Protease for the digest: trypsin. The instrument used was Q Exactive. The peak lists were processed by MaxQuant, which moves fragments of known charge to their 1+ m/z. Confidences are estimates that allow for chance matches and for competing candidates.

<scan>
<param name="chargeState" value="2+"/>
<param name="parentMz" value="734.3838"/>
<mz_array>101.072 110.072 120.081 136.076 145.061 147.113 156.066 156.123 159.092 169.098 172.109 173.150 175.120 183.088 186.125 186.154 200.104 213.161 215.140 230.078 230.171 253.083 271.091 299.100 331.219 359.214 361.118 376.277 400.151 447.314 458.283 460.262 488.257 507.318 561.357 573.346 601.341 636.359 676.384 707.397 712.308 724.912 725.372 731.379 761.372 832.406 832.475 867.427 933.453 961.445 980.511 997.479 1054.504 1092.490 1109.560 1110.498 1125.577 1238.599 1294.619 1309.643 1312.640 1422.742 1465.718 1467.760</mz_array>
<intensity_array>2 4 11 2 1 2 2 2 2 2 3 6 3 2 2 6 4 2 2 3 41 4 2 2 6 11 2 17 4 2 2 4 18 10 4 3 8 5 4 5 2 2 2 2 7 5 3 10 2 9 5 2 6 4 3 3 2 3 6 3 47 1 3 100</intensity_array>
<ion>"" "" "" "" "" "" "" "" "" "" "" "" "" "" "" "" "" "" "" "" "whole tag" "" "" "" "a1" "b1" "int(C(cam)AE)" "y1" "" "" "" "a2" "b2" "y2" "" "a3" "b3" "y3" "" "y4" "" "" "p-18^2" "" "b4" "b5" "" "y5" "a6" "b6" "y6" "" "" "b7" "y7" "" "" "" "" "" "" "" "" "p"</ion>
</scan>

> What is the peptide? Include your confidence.
(tmt)-EEIC(cam)AEMK(tmt), confident

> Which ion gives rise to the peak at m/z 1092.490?
Assignment for m/z 1092.490: b7, i.e. the first 7 residues (EEICAEM), charge 1+.